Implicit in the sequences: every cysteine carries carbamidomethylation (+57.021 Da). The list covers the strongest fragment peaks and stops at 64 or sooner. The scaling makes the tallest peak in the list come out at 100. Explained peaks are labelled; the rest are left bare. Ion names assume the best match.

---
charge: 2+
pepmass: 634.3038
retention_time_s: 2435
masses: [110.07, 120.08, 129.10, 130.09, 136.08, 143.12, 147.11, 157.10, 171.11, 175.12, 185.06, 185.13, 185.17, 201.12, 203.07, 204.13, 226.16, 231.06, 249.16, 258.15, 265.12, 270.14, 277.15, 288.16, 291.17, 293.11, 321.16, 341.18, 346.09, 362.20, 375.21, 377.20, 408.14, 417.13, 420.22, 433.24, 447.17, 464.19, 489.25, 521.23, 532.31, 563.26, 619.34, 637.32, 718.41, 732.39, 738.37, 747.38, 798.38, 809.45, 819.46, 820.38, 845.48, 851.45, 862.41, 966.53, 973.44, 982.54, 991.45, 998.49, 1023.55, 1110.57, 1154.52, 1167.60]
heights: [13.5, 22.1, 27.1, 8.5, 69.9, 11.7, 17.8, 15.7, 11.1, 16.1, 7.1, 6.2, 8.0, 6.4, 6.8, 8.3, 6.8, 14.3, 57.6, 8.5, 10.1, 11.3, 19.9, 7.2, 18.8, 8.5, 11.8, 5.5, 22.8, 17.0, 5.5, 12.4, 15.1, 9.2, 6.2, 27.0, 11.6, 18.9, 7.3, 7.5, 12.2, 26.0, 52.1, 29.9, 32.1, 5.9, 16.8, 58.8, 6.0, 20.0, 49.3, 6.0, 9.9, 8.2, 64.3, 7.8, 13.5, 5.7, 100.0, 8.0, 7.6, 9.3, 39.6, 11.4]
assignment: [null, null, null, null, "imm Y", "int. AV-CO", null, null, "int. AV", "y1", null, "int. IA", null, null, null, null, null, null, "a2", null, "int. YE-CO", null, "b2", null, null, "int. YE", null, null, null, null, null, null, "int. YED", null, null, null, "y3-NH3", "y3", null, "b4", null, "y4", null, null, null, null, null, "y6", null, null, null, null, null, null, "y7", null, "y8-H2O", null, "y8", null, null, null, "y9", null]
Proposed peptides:
* IYEDIAVCER (0.99)
Molecular formula: C54H86N14O19S
Explained intensity: 47%
Backbone bonds with an ion: 7 of 9
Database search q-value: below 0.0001
Precursor neutral mass: 1266.593 Da
Order not shown by the fragments: I5-A6, C8-E9
Further peaks fit a co-eluting peptide: VGSGFTVSVAASGK (2+, m/z 633.84): 147.11 y1; 157.10 b2; 204.13 y2; 291.17 y3; 362.20 y4; 433.24 y5; 532.31 y6; 619.34 y7; 718.41 y8; 819.46 y9; 966.53 y10; 1023.55 y11; 1167.60 y13

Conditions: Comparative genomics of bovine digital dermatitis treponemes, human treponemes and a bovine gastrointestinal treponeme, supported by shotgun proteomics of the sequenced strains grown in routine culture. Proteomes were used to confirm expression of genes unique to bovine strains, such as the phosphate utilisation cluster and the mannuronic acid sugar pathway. Conditions of this sample: organism: Treponema phagedenis; material: cell pellet. Proteins were subjected to digestion with trypsin. Measured on Q Exactive.